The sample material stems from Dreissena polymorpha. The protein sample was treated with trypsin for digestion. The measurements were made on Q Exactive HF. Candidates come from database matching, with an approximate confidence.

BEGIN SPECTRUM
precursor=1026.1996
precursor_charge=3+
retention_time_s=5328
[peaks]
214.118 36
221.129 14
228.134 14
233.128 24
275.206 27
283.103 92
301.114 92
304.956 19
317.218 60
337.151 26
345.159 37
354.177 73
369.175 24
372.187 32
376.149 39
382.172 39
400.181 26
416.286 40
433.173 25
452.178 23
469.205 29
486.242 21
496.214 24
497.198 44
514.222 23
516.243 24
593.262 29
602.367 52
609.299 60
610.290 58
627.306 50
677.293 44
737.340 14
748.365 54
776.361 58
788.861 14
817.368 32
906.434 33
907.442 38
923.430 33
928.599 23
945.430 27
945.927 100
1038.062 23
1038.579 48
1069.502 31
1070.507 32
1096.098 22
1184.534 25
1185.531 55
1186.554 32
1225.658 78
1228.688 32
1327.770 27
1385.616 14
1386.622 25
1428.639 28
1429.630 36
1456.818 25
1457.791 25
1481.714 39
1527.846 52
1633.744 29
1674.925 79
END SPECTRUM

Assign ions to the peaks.
y3	317.218
y4	416.286
y5	602.367
y8	928.599
y11	1228.688
y12	1327.770
y13	1456.818
y14	1527.846
y15	1674.925
y19++	1038.062
y22++	1225.658
b3	301.114
b4	400.181
b5	514.222
b6	627.306
b3-H2O	283.103
b4-H2O	382.172
b5-H2O	496.214
b5-NH3	497.198
b6-H2O	609.299
b6-NH3	610.290
b13-NH3	1385.616
a4	372.187
internal NV	214.118
internal NL	228.134
internal PYD	376.149
internal PYDG	433.173
internal PYDGPF	677.293

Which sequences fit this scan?
EGNVNLPYDGPFVFAEVNADKVVWVLGK
Confidence: confident
Lower-ranked matches: none